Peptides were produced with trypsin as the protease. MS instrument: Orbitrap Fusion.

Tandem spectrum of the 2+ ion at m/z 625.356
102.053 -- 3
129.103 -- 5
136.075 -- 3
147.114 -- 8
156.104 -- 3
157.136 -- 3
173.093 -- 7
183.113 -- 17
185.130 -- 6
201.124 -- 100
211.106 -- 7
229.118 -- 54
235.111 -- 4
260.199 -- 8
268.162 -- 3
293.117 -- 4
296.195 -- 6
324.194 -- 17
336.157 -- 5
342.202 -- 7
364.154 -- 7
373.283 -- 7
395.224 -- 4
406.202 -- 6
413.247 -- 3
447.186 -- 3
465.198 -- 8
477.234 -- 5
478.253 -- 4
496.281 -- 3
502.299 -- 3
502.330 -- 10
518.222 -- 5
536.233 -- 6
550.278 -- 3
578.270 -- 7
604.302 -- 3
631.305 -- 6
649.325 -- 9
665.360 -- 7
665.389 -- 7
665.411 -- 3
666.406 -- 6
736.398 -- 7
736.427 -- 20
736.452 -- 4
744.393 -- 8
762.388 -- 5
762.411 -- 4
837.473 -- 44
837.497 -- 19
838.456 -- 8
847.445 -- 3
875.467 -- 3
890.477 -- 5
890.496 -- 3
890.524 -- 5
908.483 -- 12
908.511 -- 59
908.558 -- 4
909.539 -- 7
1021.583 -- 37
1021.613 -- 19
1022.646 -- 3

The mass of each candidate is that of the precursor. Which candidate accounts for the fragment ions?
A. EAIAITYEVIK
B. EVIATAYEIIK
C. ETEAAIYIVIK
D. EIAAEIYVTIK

B, EVIATAYEIIK. Compare the matched b and y ions: 3 for A, 12 for B, 2 for C and 3 for D.

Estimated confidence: confident
Fragment matches:
147.114	y1+
260.199	y2+
373.283	y3+
502.330	y4+
665.389	y5+
736.427	y6+
837.473	y7+
908.511	y8+
1021.583	y9+
229.118	b2+
342.202	b3+
413.247	b4+
129.103	y1-H2O+
890.496	y8-H2O+
502.299	y9-H2O++
211.106	b2-H2O+
324.194	b3-H2O+
395.224	b4-H2O+
496.281	b5-H2O+
102.053	a1+
201.124	a2+
173.093	internal AT
185.130	internal IA
235.111	internal AY
293.117	internal YE
336.157	internal TAY
364.154	internal AYE
406.202	internal YEI
465.198	internal TAYE
477.234	internal AYEI
136.075	imm. Y